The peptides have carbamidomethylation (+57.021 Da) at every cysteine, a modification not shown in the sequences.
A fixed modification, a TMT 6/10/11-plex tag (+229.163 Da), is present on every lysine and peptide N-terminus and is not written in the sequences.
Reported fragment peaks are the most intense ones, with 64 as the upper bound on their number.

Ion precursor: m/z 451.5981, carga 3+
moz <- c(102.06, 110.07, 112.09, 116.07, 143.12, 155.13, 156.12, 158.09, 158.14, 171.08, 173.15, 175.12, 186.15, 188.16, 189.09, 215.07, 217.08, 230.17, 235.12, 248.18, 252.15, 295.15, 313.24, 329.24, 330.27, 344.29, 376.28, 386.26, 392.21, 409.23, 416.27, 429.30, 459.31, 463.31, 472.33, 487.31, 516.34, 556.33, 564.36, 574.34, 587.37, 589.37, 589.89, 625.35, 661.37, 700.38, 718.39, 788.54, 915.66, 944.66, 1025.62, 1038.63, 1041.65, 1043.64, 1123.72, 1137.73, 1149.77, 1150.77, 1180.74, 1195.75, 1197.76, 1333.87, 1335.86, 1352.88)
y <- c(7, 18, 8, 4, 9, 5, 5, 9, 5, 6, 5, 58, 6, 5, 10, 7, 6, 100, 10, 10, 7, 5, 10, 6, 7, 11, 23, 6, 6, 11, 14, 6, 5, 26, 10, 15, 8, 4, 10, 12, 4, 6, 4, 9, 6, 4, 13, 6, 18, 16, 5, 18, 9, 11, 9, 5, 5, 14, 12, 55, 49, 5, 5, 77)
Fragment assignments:
- y1, 376.28
- y2, 463.31
- y3, 564.36
- b1, 329.24
- b2, 416.27
- b3, 487.31
- b4, 574.34
- b5, 661.37
- b6, 718.39
- b4-H2O, 556.33
- b6-H2O, 700.38
- a3, 459.31
- intact tag, 230.17
ID: VSASSGATSK (confidence 99%)
Chemical formula: C51[13C]8H103N13[15N]2O20; Calculated mass: 1351.7713 Da; Precursor mass error: +0.9 ppm; Intensity explained: 28%; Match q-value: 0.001; Measured neutral mass: 1351.772 Da

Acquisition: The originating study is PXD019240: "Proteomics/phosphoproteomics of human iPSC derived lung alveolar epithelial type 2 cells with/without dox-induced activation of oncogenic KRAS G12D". Material from Homo sapiens was analysed. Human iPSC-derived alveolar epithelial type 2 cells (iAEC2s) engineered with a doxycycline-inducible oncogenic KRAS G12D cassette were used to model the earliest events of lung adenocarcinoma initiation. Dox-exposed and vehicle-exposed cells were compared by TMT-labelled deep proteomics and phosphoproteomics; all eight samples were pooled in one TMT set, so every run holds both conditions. Experimental condition: strain: iPSC line with NKX2-1 GFP and SFTPC tdTomato reporters; material: iPSC-derived alveolar epithelial type 2 cells; genotype: doxycycline-inducible KRAS G12D in AAVS1; extract: whole proteome; tmt mix: doxycycline vs vehicle. The digesting enzyme was trypsin. Mass spectrometer used: Q Exactive HF-X. Where isotope peaks gave a fragment's charge, it was converted to its singly charged m/z.